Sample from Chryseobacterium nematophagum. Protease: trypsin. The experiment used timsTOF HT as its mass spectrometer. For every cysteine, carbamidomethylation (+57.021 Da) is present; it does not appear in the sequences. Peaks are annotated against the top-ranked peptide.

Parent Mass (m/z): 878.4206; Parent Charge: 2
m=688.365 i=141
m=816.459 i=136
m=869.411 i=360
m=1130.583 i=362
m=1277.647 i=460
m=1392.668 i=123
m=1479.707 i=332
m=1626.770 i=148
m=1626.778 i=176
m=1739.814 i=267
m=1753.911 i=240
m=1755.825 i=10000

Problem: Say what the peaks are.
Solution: 688.365 y6, 816.459 y7 +K, 1130.583 y10 +GQE, 1277.647 y11 +F, 1392.668 y12 +D, 1479.707 y13 +S, 1626.778 y14 +F, 869.411 precursor-H2O++, 1755.825 precursor

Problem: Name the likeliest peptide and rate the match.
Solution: EFSDFGQEKAEELAR, very high

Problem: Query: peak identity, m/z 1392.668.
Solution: What appears at m/z 1392.668 is y12, namely the last 12 residues (DFGQEKAEELAR), charge 1+.

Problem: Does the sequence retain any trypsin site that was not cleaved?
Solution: Yes, 1; the enzyme did not cut after K9.